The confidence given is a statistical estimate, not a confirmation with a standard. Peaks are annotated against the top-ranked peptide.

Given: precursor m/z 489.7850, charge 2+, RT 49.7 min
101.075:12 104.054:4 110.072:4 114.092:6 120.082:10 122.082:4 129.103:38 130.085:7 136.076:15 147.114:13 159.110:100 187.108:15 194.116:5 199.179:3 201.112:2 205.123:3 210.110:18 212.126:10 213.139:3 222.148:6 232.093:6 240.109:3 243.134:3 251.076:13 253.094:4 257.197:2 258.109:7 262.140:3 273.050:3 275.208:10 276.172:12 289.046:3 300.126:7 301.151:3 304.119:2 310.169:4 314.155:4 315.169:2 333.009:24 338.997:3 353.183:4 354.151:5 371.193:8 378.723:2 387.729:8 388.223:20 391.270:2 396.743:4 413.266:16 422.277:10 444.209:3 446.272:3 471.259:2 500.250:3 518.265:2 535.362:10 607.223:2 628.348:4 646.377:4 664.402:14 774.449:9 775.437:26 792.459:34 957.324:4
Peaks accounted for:
120.082: immonium F
129.103: y1-H2O+
130.085: y1-NH3+
147.114: y1+
159.110: a2+
187.108: b2+
243.134: int(EL)
257.197: y2-H2O+
258.109: int(QE)
275.208: y2+
276.172: int(FK)
315.169: b3+
353.183: int(QEL-H2O)
371.193: int(QEL)
387.729: y6-H2O++
388.223: y6-NH3++
422.277: y3+
444.209: b4+
446.272: y7++
518.265: int(QELF)
535.362: y4+
664.402: y5+
774.449: y6-H2O+
775.437: y6-NH3+
792.459: y6+
Peptide: SVQELFKK 0.99
PTMs: none
Chemical formula: C45H75N11O13
Calculated monoisotopic mass: 977.5546 Da
Share of listed intensity explained: 62%
Cleavages seen: 7 of 7
Observed mass: 977.555 Da
Order taken from the database: none

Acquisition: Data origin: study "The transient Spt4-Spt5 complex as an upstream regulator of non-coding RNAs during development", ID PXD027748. Source organism: Paramecium tetraurelia. The sample: material: whole-cell extract; time: beginning of sexual cycle (meiosis); medium: WGP medium, then starved; extract: anti-FLAG immunoprecipitate. The proteins underwent trypsin digestion. Analysis was carried out on Q Exactive.